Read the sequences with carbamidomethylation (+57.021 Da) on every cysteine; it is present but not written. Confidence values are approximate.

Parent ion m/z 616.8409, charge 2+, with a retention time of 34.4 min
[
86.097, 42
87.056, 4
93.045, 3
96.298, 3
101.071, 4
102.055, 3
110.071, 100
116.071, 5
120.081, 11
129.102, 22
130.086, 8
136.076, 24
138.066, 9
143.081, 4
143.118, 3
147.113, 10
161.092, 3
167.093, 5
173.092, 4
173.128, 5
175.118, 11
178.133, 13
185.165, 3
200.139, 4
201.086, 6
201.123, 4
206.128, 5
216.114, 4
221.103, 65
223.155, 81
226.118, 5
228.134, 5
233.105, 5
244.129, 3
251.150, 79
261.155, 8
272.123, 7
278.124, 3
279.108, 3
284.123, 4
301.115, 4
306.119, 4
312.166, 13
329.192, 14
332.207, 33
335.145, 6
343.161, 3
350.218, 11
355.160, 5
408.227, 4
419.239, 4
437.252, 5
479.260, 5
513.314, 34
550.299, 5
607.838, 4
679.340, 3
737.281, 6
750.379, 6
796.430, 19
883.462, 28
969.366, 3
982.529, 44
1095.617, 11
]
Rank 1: HLVSPADALPGR
Confidence: near certain, 99%
Molecular formula: C54H89N17O16
Calculated monoisotopic mass: 1231.6673 Da
Explained intensity: 63%
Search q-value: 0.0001
Neutral mass: 1231.667 Da
Residues the ladder does not order: P5-D7, A8-L9, P10-G11
Peak identities:
175.118  y1
329.192  y3
513.314  y5
796.430  y8
883.462  y9
982.529  y10
1095.617  y11
251.150  b2
350.218  b3
437.252  b4
312.166  y3-17
332.207  b3-18
419.239  b4-18
223.155  a2
607.838  precursor-18^2
284.123  int PAD
355.160  int PADA
86.097  imm L/I
110.071  imm H

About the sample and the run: organism=Escherichia coli. Digest: trypsin. The mass spectrometer used was Q Exactive, with HCD as the fragmentation method.